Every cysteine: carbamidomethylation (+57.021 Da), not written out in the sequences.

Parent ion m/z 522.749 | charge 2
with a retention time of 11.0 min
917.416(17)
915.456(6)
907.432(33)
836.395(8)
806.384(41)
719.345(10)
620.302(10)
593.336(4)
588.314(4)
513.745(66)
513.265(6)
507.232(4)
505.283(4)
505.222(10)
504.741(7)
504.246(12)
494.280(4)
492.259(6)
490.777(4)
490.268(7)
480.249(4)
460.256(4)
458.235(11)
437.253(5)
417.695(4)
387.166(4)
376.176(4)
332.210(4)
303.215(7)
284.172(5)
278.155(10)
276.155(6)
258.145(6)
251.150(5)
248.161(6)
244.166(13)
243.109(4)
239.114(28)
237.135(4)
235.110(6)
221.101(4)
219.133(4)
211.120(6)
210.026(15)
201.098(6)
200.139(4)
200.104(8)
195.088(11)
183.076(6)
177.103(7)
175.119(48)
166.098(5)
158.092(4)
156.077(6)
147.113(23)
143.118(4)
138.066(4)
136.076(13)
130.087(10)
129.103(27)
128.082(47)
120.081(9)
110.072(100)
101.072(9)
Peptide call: HTSMQVADR, 0.99
Molecular formula: C41H69N15O15S; Calculated mass: 1043.4818 Da; Matched intensity: 44%; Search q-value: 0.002; From protein: Palmitoyl-protein thioesterase ABHD10, mitochondrial (ABHD10, Q9NUJ1); Position in protein: 255-263; Residues the ladder does not order: S3-M4, V6-D8
Fragment ions: 175.12 (y1+), 460.26 (y4+), 588.31 (y5+), 806.38 (y7+), 907.43 (y8+), 239.11 (b2+), 158.09 (y1-NH3+), 221.10 (b2-H2O+), 211.12 (a2+), 513.75 (p-H2O++), 101.07 (immonium Q), 110.07 (immonium H)

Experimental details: Sample: Homo sapiens. Conditions of this sample: run type: pooled QC; method: Q Exactive HF-X, label-free data-dependent acquisition, unfractionated. Digested with trypsin. These are HCD spectra.